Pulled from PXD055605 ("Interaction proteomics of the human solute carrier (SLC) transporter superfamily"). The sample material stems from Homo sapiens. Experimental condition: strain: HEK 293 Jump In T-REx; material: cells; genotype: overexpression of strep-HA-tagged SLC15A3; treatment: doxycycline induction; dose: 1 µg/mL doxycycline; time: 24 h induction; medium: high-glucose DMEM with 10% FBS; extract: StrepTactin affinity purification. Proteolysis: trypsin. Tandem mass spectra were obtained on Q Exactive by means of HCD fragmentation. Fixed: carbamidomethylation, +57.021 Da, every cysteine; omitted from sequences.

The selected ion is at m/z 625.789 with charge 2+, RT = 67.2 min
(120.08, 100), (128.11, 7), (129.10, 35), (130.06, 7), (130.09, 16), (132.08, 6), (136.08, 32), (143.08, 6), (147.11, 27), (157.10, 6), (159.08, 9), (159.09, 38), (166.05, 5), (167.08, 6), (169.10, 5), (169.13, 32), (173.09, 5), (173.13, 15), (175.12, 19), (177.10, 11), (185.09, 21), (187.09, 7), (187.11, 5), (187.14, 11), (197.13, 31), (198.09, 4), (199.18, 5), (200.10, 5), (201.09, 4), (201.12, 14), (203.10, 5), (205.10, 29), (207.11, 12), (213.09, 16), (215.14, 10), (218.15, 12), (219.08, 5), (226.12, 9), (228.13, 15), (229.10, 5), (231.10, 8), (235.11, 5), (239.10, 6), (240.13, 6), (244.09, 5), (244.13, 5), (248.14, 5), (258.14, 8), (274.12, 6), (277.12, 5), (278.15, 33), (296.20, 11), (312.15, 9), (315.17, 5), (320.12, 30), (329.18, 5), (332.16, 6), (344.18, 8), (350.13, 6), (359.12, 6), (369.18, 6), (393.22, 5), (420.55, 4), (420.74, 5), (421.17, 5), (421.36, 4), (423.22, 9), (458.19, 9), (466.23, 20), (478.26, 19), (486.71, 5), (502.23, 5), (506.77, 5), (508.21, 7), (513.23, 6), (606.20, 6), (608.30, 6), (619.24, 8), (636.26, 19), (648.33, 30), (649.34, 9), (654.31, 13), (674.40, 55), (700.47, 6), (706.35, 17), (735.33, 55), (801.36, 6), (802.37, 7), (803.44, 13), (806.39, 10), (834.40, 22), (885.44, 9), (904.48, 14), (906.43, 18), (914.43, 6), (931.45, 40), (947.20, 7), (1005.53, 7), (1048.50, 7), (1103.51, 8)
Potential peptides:
- FGDPVVQS[Formyl]DMK (0.85)
Molecular formula: C54H83N13O19S
Bonds covered: 9 of 10
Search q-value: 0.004
Protein match: Heat shock 70 kDa protein 1A (HSPA1A, P0DMV8)
Position in protein: 78-88
Taxon: Homo sapiens
Measured neutral mass: 1249.563 Da
Matched peaks:
ion	m/z
imm F	120.08
y6	735.33
y8	931.45
y1-H2O	129.10
y2	278.15
b3	320.12
b2	205.10
y1	147.11
y7	834.40
y8++	466.23
y5	636.26
y1-NH3	130.09
int. PVVQS[Formyl]D	654.31
a2	177.10
int. PVV	296.20
int. DPV	312.15
int. VQS[Formyl]D	458.19
y10	1103.51
y5-NH3	619.24
y4	508.21
b2-H2O	187.09
y8-NH3	914.43
int. QS[Formyl]D	359.12
int. GDPV	369.18